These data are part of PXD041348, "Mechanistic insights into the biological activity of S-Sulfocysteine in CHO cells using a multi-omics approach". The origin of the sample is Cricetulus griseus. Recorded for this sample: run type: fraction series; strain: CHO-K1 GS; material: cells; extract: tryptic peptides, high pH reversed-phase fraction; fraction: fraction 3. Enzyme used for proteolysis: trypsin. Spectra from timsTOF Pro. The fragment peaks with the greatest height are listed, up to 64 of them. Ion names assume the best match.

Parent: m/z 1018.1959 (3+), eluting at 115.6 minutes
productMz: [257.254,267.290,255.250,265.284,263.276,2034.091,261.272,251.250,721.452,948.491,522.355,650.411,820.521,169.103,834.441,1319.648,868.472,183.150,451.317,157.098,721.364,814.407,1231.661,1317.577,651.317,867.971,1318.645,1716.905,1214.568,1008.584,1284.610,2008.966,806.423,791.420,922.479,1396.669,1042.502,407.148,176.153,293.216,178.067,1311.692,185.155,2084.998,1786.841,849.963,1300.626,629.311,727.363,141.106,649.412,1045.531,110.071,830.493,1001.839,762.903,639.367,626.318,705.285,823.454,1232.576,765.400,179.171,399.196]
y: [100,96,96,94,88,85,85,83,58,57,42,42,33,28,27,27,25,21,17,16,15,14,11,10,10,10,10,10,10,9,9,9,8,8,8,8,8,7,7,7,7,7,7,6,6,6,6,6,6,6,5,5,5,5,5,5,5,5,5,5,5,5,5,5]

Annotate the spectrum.
y1 +K(+304.21)	451.32
y2 +A	522.36
y3 +Q	650.41
y4 +A	721.45
y5 +V	820.52
y7 +GM	1008.58
y10 +TDS	1311.69
y12^2+ +VN	762.90
y14^2+ +PL	867.97
b3 +(+304.21)-QC(+57.02)Q	721.36
b4 +I	834.44
b5 +N	948.49
b6 +P	1045.53
b9 +ADS	1318.65
y14-18	1716.91
b8-17	1214.57
b9-18	1300.63
b17-17	2085.00

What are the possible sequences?
1) (+304.21)-QC(+57.02)QINPADSPLVNTDSGMVAQAK(+304.21) (secure)

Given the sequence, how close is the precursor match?
Theoretical m/z = 1018.1944, thus error = +1.4 ppm.

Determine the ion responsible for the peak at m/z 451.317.
m/z 451.317, ion y1, the last residue (K), charge 1+.

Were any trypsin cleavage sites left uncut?
Missed sites: 0.

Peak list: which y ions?
y1, y2, y3, y4, y5, y7, y10, y12 and y14.